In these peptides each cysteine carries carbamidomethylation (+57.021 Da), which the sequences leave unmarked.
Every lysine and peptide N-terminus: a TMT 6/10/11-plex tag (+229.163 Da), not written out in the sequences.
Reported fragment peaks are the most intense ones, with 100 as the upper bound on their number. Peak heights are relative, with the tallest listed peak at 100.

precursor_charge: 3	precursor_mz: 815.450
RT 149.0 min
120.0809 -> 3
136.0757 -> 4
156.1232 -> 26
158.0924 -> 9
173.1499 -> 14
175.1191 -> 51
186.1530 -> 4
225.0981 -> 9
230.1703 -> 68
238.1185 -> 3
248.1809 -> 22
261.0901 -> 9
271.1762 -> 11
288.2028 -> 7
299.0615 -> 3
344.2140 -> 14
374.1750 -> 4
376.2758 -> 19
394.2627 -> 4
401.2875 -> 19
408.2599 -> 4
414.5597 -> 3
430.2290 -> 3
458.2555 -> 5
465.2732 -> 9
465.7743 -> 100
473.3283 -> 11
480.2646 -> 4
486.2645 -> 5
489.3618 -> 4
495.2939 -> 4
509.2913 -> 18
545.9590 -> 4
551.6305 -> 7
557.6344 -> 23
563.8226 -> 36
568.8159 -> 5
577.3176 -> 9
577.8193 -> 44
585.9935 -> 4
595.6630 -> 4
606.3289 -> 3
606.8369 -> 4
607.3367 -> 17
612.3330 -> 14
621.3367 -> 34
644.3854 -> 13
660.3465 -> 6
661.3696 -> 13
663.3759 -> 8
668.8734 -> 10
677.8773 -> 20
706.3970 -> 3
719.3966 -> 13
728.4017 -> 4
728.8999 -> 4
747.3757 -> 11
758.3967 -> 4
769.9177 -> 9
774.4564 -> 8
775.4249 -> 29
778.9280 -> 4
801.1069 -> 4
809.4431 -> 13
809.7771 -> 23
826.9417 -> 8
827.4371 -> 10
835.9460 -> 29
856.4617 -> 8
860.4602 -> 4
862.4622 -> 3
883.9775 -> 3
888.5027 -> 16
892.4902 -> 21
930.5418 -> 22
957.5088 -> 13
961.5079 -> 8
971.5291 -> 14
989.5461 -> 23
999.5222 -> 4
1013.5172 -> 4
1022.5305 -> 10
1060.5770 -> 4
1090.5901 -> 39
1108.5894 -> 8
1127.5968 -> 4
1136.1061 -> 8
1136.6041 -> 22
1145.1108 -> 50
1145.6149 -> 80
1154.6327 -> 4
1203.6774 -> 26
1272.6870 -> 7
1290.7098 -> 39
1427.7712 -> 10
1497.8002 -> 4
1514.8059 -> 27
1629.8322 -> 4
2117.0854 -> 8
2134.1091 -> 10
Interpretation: NNKDSHSLTTNIMEILR
Estimated probability: 0.99
Molecular formula: C98[13C]8H180N28[15N]2O33S; Monoisotopic mass: 2443.3259 Da; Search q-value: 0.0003; Protein match: Fibrinogen alpha chain (FGA, P02671); Precursor neutral mass: 2443.328 Da; Residues whose order the peaks leave open: M13-E14
Matched peaks:
| m/z | ion |
|---|---|
| 158.09 | y1-17 |
| 175.12 | y1 |
| 225.10 | int(SH) |
| 230.17 | intact tag |
| 261.09 | int(ME) |
| 271.18 | y2-17 |
| 288.20 | y2 |
| 344.21 | b1 |
| 374.18 | int(IME) |
| 401.29 | y3 |
| 408.26 | b3^2 |
| 430.23 | int(LTTN) |
| 458.26 | b2 |
| 465.77 | b4^2 |
| 509.29 | b5^2 |
| 568.82 | b6-18^2 |
| 577.82 | b6^2 |
| 612.33 | b7-18^2 |
| 621.34 | b7^2 |
| 661.37 | y5 |
| 668.87 | b8-18^2 |
| 677.88 | b8^2 |
| 719.40 | b9-18^2 |
| 728.40 | b9^2 |
| 728.90 | b9^2 M+1 |
| 769.92 | b10-18^2 |
| 774.46 | y6 |
| 778.93 | b10^2 |
| 809.44 | precursor-18^3 |
| 809.78 | precursor-17^3 |
| 826.94 | b11-18^2 |
| 827.44 | b11-17^2 |
| 835.95 | b11^2 |
| 883.98 | b12-17^2 |
| 888.50 | y7 |
| 892.49 | b12^2 |
| 930.54 | b4 |
| 971.53 | y8-18 |
| 989.55 | y8 |
| 1013.52 | b14-18^2 |
| 1022.53 | b14^2 |
| 1090.59 | y9 |
| 1154.63 | b6 |
| 1203.68 | y10 |
| 1272.69 | y11-18 |
| 1290.71 | y11 |
| 1427.77 | y12 |
| 1514.81 | y13 |
| 1629.83 | y14 |

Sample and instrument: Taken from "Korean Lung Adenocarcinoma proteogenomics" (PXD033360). The analysed material came from Homo sapiens. The sample: material: lung tissue; clinical group: never-smoker lung adenocarcinoma without EGFR or ALK alteration; extract: tryptic peptides, high-pH reversed-phase fraction, global proteome; fraction: 11. The proteins had been digested by trypsin. Instrument: Q Exactive; fragmentation: HCD.